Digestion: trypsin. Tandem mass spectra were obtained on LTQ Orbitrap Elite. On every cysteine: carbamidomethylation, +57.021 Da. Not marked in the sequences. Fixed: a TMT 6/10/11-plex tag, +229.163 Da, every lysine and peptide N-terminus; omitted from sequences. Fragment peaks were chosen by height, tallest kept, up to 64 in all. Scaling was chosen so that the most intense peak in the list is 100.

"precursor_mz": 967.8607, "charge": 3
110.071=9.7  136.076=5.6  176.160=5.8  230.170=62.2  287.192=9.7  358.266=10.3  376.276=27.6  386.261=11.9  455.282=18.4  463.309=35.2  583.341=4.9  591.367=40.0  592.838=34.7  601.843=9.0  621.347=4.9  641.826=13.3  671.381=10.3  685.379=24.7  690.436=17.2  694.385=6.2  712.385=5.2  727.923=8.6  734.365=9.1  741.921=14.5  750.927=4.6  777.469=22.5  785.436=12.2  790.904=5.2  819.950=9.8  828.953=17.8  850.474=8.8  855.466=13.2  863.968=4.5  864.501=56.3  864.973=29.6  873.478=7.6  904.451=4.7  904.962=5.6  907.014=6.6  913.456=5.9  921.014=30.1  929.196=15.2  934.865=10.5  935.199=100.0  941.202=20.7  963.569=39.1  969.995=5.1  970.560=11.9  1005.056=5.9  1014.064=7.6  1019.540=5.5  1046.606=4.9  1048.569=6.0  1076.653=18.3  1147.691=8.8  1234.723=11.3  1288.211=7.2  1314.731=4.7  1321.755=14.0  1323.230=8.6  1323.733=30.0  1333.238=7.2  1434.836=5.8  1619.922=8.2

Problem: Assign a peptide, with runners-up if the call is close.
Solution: {"GVS[Phospho]QEKDGQISSAIVSSVQSK": "99%"}

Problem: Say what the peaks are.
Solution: whole tag (230.170), b1 (287.192), a2 (358.266), y1 (376.276), b2 (386.261), b3-H3PO4 (455.282), y2 (463.309), b4-H3PO4 (583.341), y3 (591.367), b7-H3PO4++ (592.838), b8-H3PO4++ (621.347), b7++ (641.826), b9-H3PO4++ (685.379), y4 (690.436), b5-H3PO4 (712.385), b9++ (734.365), b10-H3PO4++ (741.921), y5 (777.469), b11-H3PO4++ (785.436), b10++ (790.904), b12-H3PO4++ (828.953), y6 (864.501), b13-H2O++ (904.451), b13++ (913.456), b14-H3PO4++ (921.014), p-H3PO4+++ (935.199), y7 (963.569), b14++ (969.995), b16-H3PO4++ (1014.064), b15++ (1019.540), y16++ (1046.606), y8 (1076.653), y9 (1147.691), y10 (1234.723), y11 (1321.755), y12 (1434.836), y14 (1619.922)

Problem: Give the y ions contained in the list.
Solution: y1, y2, y3, y4, y5, y6, y7, y8, y9, y10, y11, y12, y14 and y16.

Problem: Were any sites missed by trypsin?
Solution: 1 missed: after K6.